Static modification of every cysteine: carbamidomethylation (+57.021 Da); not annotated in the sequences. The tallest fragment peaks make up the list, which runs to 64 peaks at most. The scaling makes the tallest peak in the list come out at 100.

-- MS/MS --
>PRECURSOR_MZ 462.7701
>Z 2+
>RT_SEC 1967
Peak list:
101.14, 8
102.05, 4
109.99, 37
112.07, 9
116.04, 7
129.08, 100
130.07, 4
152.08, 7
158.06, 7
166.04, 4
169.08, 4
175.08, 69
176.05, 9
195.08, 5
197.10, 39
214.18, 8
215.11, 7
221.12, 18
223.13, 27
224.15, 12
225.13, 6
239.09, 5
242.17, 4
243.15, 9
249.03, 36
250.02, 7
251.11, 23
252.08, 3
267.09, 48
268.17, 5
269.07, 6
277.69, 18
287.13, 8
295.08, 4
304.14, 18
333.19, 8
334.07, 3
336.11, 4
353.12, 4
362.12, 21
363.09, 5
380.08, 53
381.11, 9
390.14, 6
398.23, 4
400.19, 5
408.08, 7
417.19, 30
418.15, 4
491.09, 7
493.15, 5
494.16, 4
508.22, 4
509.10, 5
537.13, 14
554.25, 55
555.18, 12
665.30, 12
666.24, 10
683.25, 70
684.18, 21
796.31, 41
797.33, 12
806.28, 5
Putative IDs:
#1 KIEHIQ[+0.9840]R (confidence 0.99)
Mods: deamidation on Q6 | Chemical formula: C40H69N13O12 | Theoretical neutral mass: 923.5189 Da | Intensity explained: 46% | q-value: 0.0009 | Observed mass: 923.526 Da | Residues whose order the peaks leave open: none
Ions assigned:
101.14 a(1)+
109.99 immonium H
158.06 y(1)-NH3+
175.08 y(1)+
214.18 a(2)+
242.17 b(2)+
277.69 y(4)++
287.13 y(2)-NH3+
304.14 y(2)+
333.19 y(5)-H2O++
353.12 b(3)-H2O+
400.19 y(3)-NH3+
417.19 y(3)+
418.15 y(3)+ isotope
508.22 b(4)+
537.13 y(4)-NH3+
554.25 y(4)+
555.18 y(4)+ isotope
665.30 y(5)-H2O+
683.25 y(5)+
684.18 y(5)+ isotope
796.31 y(6)+
797.33 y(6)+ isotope

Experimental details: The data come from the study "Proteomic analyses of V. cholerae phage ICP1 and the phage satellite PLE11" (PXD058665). The study covers Vibrio cholerae O1 biovar El Tor str. N16961 and Vibrio phage ICP1_2006_E. Sample details: strain: ICP1_2006_Dha_E deltaCRISPR deltacas2-3; material: purified ICP1 virions; genotype: PLE-negative host; treatment: infection with ICP1_2006_Dha_E deltaCRISPR deltacas2-3 at MOI 2.5. The peptides result from digestion with trypsin. Fragmentation: HCD; instrument: Orbitrap Fusion Lumos. MS2 resolution: low (0.5 m/z tolerance).